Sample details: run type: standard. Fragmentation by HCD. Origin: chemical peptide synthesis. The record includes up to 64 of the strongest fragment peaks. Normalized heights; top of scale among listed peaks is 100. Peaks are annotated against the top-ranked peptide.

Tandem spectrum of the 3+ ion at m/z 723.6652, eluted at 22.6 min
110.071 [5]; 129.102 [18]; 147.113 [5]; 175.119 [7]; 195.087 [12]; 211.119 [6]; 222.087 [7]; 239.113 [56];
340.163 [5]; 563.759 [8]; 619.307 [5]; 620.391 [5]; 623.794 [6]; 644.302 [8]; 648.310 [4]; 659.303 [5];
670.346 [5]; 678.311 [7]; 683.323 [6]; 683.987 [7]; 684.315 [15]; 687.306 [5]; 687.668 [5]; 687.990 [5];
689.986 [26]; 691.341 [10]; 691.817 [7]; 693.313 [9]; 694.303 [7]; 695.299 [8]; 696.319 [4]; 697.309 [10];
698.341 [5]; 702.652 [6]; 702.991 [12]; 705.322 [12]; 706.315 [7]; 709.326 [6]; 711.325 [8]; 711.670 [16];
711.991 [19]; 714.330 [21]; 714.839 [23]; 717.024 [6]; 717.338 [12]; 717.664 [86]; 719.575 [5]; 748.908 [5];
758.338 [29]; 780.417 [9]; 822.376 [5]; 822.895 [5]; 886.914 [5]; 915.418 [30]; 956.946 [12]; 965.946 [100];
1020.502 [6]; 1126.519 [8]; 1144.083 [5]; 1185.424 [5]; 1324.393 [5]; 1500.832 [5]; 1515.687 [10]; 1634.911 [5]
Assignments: y1 +R at 175.119, y5 at 620.391, y6 +C(cam) at 780.417, y9 +C(cam)GE at 1126.519, y9++ at 563.759, y12 +PYE at 1515.687, y12++ at 758.338, y13++ +K at 822.376, y14++ +E at 886.914, y15++ +G at 915.418, y16++ +T at 965.946, y16+++ at 644.302, y17+++ +H at 689.986, b2 +TH at 239.113, b3 +T at 340.163, b12++ at 695.299, y16-H2O++ at 956.946, a2 at 211.119, precursor-H2O+++ at 717.664, immonium H at 110.071
Candidate sequences:
- THTGEKPYEC(cam)GEC(cam)GKLFR	0.99
Modified residues: carbamidomethylation on C10 and carbamidomethylation on C13
Chemical formula: C92H141N27O30S2
Monoisotopic mass: 2167.9779 Da
Neutral mass: 2167.974 Da
Residues the ladder does not order: P7-E9, C10-E12, G14-F17